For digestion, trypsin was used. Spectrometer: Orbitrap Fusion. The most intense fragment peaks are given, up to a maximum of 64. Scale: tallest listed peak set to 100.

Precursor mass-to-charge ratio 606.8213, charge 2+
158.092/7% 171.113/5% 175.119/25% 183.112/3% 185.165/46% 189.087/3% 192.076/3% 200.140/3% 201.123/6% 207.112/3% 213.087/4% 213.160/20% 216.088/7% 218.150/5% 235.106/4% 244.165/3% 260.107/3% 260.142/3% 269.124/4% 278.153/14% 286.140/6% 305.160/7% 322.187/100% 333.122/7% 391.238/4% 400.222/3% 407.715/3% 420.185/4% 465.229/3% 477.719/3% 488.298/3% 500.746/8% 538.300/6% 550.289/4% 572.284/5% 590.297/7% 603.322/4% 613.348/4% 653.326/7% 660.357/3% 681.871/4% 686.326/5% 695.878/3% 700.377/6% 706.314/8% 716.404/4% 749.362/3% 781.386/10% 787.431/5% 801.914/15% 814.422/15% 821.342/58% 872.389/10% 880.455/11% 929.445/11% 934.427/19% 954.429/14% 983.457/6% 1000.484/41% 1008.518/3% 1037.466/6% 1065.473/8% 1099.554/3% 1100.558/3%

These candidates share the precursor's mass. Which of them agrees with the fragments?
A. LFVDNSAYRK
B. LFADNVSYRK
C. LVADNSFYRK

C, namely LVADNSFYRK.

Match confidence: 99%
Matched peaks: y_4 613.348 | y_5 700.377 | y_6 814.422 | y_6²⁺ 407.715 | y_7 929.445 | y_7²⁺ 465.229 | y_8 1000.484 | y_8²⁺ 500.746 | y_9 1099.554 | b_2 213.160 | y_8-NH3 983.457 | a_2 185.165 | internal VAD 286.140 | y_9 M+1 1100.558
Another precursor seems to contribute: AAERYDDIMK/2 at m/z 606.29, with y_2 278.153 | y_3 391.238 | b_6 706.314 | b_7 821.342 | b_8 934.427 | b_9 1065.473